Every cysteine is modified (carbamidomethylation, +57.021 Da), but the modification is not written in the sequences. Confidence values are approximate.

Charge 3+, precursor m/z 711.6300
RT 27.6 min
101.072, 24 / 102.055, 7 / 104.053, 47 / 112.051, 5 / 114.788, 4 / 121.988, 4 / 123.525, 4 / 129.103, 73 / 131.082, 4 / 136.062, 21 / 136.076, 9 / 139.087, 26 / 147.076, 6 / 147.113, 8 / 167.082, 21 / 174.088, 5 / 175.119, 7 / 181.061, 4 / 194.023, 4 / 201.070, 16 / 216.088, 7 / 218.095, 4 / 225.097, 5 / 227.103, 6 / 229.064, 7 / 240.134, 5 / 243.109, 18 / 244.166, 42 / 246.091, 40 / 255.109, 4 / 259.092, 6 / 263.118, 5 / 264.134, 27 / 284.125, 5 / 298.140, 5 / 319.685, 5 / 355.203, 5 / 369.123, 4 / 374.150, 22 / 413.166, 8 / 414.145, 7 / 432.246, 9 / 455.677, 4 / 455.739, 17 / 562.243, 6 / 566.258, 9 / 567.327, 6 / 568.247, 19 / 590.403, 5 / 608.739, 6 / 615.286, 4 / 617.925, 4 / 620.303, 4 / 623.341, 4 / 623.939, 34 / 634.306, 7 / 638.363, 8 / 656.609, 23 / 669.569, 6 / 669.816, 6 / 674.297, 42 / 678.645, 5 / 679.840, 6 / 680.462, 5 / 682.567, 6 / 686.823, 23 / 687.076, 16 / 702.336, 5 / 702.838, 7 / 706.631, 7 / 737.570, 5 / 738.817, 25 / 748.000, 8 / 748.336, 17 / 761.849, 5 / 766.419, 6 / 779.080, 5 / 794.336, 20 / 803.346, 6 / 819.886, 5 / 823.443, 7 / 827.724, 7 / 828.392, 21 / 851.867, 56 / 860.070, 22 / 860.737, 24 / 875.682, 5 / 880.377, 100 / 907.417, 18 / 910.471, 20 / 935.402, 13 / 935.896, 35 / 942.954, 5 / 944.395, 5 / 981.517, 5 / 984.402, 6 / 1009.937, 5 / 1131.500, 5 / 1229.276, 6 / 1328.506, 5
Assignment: MNQGPEESESHLCSDSTPK
Match confidence: 0.90
Mods: only the fixed ones; Chemical formula: C84H133N25O36S2; Mass error: -4.9 ppm; Neutral mass: 2131.868 Da; Residues whose order the peaks leave open: M1-N2, S8-E9, S10-H11, S14-D15, S16-T17
Annotated peaks: 101.072 imm. Q; 102.055 imm. E; 104.053 imm. M; 129.103 y(1)-18; 147.113 y(1); 218.095 a(2); 225.097 internal SH; 227.103 internal PE; 229.064 b(2)-17; 243.109 internal NQ; 244.166 y(2); 246.091 b(2); 259.092 internal EE; 284.125 internal GPE; 374.150 b(3); 413.166 internal GPEE; 414.145 b(4)-17; 432.246 y(4); 566.258 y(10)^2+; 634.306 y(6); 674.297 y(12)^2+; 738.817 y(13)^2+; 794.336 y(7); 803.346 y(14)^2+; 851.867 y(15)^2+; 880.377 y(16)^2+; 907.417 y(8); 935.402 y(17)-18^2+; 935.896 y(17)-17^2+

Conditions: The sample under study is from Homo sapiens. Conditions of this sample: strain: K562; material: nuclear fraction; extract: total protein; method: nanoLC-MS/MS Q Exactive Plus, data-dependent. Digestion: trypsin. Note that fragmentation was by HCD.